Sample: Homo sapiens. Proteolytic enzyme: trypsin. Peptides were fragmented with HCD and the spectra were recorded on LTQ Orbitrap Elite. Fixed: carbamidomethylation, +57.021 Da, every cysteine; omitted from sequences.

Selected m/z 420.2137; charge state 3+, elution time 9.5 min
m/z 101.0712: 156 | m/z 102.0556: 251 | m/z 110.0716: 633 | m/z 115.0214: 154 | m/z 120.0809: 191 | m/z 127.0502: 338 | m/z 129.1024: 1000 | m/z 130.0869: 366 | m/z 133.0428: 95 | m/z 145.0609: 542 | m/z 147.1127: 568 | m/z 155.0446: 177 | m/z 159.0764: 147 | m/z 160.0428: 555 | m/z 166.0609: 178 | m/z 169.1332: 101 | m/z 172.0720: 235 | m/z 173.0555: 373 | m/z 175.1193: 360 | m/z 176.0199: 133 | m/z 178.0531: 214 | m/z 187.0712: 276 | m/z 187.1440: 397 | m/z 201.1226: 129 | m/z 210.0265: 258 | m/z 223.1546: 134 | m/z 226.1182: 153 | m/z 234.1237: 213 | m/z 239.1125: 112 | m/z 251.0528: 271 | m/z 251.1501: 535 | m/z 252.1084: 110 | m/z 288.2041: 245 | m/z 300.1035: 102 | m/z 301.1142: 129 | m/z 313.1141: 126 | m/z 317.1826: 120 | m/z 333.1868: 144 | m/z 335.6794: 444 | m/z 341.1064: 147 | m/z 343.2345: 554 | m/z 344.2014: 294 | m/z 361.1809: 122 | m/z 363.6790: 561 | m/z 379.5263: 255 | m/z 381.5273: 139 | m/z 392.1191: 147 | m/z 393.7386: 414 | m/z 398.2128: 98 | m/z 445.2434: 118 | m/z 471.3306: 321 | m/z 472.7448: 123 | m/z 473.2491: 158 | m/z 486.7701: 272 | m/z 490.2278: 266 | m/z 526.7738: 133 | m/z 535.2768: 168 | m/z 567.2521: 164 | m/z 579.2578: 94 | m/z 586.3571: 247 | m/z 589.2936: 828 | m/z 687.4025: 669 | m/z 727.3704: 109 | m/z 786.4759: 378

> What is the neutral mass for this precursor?
M = (m/z − 1.00728) × 3 = 1257.619 Da.

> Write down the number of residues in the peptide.
Number of residues: 12.

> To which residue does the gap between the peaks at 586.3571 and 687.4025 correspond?
Gap 101.0454: threonine (T), residue mass 101.0477.

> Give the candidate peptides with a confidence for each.
DGNGEVTDKPVK - 0.99

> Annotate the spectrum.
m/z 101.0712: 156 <?> | m/z 102.0556: 251 <immonium E> | m/z 110.0716: 633 <?> | m/z 115.0214: 154 <?> | m/z 120.0809: 191 <?> | m/z 127.0502: 338 <?> | m/z 129.1024: 1000 <y1-H2O> | m/z 130.0869: 366 <y1-NH3> | m/z 133.0428: 95 <?> | m/z 145.0609: 542 <a2> | m/z 147.1127: 568 <y1> | m/z 155.0446: 177 <b2-H2O> | m/z 159.0764: 147 <?> | m/z 160.0428: 555 <?> | m/z 166.0609: 178 <?> | m/z 169.1332: 101 <?> | m/z 172.0720: 235 <?> | m/z 173.0555: 373 <b2> | m/z 175.1193: 360 <?> | m/z 176.0199: 133 <?> | m/z 178.0531: 214 <?> | m/z 187.0712: 276 <?> | m/z 187.1440: 397 <?> | m/z 201.1226: 129 <?> | m/z 210.0265: 258 <?> | m/z 223.1546: 134 <?> | m/z 226.1182: 153 <?> | m/z 234.1237: 213 <?> | m/z 239.1125: 112 <?> | m/z 251.0528: 271 <?> | m/z 251.1501: 535 <?> | m/z 252.1084: 110 <?> | m/z 288.2041: 245 <?> | m/z 300.1035: 102 <?> | m/z 301.1142: 129 <internal NGE> | m/z 313.1141: 126 <?> | m/z 317.1826: 120 <?> | m/z 333.1868: 144 <?> | m/z 335.6794: 444 <?> | m/z 341.1064: 147 <?> | m/z 343.2345: 554 <y3> | m/z 344.2014: 294 <y6++> | m/z 361.1809: 122 <?> | m/z 363.6790: 561 <?> | m/z 379.5263: 255 <?> | m/z 381.5273: 139 <?> | m/z 392.1191: 147 <?> | m/z 393.7386: 414 <y7++> | m/z 398.2128: 98 <?> | m/z 445.2434: 118 <?> | m/z 471.3306: 321 <y4> | m/z 472.7448: 123 <?> | m/z 473.2491: 158 <?> | m/z 486.7701: 272 <y9++> | m/z 490.2278: 266 <?> | m/z 526.7738: 133 <?> | m/z 535.2768: 168 <y10-NH3++> | m/z 567.2521: 164 <?> | m/z 579.2578: 94 <?> | m/z 586.3571: 247 <y5> | m/z 589.2936: 828 <?> | m/z 687.4025: 669 <y6> | m/z 727.3704: 109 <?> | m/z 786.4759: 378 <y7>

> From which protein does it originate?
Desmoglein-2 (DSG2, Q14126), residues 243 to 254.

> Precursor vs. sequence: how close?
The calculated value is m/z 420.2140, and the resulting error is -0.7 ppm.

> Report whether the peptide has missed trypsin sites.
Zero missed sites.